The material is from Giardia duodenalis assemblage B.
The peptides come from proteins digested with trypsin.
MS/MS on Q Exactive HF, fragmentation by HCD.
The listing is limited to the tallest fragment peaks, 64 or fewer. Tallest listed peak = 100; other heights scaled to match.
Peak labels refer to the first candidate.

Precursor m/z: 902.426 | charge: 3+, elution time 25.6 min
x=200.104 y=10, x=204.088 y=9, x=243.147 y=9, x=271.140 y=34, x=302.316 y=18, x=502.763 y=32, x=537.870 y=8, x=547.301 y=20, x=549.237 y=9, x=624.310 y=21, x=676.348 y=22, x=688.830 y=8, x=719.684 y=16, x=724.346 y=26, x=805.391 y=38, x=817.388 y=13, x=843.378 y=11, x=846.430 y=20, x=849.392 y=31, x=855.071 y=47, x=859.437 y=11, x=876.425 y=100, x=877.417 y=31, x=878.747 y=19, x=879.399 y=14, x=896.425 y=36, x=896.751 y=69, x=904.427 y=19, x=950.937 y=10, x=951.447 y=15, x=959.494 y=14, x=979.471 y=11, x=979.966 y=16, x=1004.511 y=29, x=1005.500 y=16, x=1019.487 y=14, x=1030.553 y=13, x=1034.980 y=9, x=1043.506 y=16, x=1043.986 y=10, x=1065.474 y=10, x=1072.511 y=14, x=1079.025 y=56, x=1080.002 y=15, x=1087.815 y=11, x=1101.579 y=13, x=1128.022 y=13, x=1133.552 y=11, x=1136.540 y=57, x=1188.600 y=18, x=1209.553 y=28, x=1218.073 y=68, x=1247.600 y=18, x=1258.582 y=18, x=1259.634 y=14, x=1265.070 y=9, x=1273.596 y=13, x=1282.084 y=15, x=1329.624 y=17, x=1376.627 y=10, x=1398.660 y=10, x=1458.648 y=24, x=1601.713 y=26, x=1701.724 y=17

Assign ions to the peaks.
mz,ion
876.425,y(7)
896.751,precursor-NH3^3+
1218.073,y(21)^2+
1136.540,y(20)^2+
1079.025,y(19)^2+
855.071,y(22)^3+
805.391,y(6)
896.425,precursor-H2O^3+
271.140,b(3)
502.763,y(8)^2+
1004.511,y(8)
1209.553,b(22)^2+
724.346,y(12)^2+
1458.648,b(14)
676.348,y(5)
624.310,y(10)^2+
547.301,y(4)
904.427,b(8)
878.747,y(23)^3+
1247.600,y(10)
1258.582,b(12)
1329.624,b(13)
1701.724,b(16)
1043.506,y(18)^2+
979.966,y(17)^2+ isotope
1282.084,y(22)^2+
1080.002,b(20)^2+
1072.511,b(10)
1273.596,y(22)-NH3^2+
817.388,y(14)^2+
1128.022,y(20)-NH3^2+
979.471,y(17)^2+
1133.552,y(9)
950.937,b(18)^2+
1376.627,y(11)
200.104,int(AQ)
1034.980,y(18)-NH3^2+
243.147,a(3)
549.237,b(5)
688.830,y(11)^2+

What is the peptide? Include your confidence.
* AAQYDAQRPAGEAENEKAEEQMLR (confidence 0.99)